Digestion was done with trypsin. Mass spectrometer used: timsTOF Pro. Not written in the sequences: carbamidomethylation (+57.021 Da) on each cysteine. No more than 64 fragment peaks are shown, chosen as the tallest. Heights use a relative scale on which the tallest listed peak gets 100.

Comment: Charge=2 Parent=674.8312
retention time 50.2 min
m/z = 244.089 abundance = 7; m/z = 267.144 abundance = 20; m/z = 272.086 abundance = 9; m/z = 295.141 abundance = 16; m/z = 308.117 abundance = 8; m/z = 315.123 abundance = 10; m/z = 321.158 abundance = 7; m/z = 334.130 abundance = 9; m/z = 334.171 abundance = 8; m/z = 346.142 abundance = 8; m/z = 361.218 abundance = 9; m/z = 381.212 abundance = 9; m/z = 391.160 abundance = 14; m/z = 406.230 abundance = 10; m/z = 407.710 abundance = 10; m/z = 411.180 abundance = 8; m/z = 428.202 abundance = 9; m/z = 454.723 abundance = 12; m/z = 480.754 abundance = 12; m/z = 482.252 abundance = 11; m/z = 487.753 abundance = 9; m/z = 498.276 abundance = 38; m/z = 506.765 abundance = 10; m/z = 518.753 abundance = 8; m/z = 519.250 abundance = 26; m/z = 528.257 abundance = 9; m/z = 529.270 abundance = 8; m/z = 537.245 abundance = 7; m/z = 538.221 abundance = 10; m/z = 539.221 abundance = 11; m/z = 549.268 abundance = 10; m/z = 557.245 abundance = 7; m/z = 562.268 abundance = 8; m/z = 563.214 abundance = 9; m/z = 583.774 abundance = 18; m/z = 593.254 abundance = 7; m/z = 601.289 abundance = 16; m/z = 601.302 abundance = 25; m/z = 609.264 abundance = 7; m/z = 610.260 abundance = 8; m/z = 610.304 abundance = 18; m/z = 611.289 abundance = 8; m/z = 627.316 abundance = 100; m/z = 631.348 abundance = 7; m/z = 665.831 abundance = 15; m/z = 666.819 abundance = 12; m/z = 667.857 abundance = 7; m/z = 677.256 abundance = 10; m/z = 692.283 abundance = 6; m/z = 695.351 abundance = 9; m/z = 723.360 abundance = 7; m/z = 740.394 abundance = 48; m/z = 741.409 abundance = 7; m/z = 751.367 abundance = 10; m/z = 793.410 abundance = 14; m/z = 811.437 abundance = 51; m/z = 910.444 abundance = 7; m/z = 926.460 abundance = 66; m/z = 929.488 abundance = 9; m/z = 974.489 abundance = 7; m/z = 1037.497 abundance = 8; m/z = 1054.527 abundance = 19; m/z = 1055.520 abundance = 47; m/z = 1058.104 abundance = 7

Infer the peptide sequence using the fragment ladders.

In neutral form, the 2+ precursor at m/z 674.8312 has a mass of 1347.648 Da.

The y-ion series, read from the C-terminus, with a start of 19.018 (water plus a proton):
y ion 361.218: +342.200 = a gap that may be R + W (this step gives no order)
y ion 498.276: +137.058 = H
y ion 627.316: +129.040 = E
y ion 740.394: +113.078 = L/I
y ion 811.437: +71.043 = A
y ion 926.460: +115.023 = D
y ion 1054.527: +128.067 = Q
Subtracting the last y ion from MH+: 294.13 = a mass that would fit F + F

Stepping through the b ions from the N-terminus, beginning from a proton (1.007):
b2 295.141: +294.134 = a mass that would fit F + F
b4 538.221: +243.080 = a gap that may be D + Q, or E + N (this step gives no order)
b5 609.264: +71.043 = A

Combined: {294.134}QDALEH{342.200}. These steps give only the mass of each gap. Each L may be isoleucine.

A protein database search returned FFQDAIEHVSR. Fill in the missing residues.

FF weighs 294.137, for the gap of 294.134.
VSR weighs 342.202, for the gap of 342.200.
Total: 1347.657 Da calculated, 1347.648 Da from the precursor.

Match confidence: 99%
Assigned peaks:
361.218 y3
498.276 y4
627.316 y5
740.394 y6
811.437 y7
406.230 y7^2
926.460 y8
1054.527 y9
601.302 y10^2
295.141 b2
538.221 b4
609.264 b5
610.304 y5-NH3
454.723 y8-H2O^2
1037.497 y9-NH3
518.753 y9-H2O^2
519.250 y9-NH3^2
267.144 a2
665.831 precursor-H2O^2
244.089 internal-QD
391.160 internal-FQD